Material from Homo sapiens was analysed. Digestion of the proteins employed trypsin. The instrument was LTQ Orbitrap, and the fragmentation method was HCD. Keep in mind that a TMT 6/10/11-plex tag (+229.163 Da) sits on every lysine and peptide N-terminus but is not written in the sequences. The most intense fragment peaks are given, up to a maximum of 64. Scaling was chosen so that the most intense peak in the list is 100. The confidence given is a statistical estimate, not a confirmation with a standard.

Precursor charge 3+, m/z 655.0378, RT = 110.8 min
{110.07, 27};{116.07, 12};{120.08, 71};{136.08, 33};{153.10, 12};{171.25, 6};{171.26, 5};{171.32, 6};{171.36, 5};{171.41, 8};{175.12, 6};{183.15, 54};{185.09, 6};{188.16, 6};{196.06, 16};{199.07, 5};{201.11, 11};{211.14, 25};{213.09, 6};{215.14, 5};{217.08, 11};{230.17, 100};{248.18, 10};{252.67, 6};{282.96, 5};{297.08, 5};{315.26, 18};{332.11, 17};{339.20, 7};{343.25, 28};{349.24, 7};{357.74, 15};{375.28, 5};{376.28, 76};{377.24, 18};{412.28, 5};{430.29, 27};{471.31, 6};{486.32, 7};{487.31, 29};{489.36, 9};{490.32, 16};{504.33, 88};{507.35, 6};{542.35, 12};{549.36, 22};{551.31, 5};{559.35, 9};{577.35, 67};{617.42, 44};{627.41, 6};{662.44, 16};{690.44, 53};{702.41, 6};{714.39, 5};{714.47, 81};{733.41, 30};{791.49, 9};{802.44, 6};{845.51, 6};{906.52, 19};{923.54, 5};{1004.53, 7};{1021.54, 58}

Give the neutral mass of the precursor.
1962.092 Da, obtained as 3 × (m/z − 1.00728).

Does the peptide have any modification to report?
No, there is none to report.

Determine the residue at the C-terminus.
Lysine, K.

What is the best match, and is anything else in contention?
ISFITDDPMPLQK (very strong)

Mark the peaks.
  376.28 y1
  504.33 y2
  252.67 y2^2
  617.42 y3
  714.47 y4
  357.74 y4^2
  845.51 y5
  343.25 b1
  430.29 b2
  577.35 b3
  690.44 b4
  791.49 b5
  906.52 b6
  1021.54 b7
  486.32 y2-H2O
  487.31 y2-NH3
  412.28 b2-H2O
  559.35 b3-H2O
  315.26 a1
  549.36 a3
  662.44 a4
  183.15 internal PL-CO
  185.09 internal DP-CO
  199.07 internal TD-H2O
  211.14 internal PL
  213.09 internal DP
  215.14 internal IT
  217.08 internal TD
  332.11 internal TDD
  339.20 internal PLQ
  120.08 Imm-F
  230.17 intact tag

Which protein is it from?
Myotubularin-related protein 10 (MTMR10, Q9NXD2), residues 75 to 87.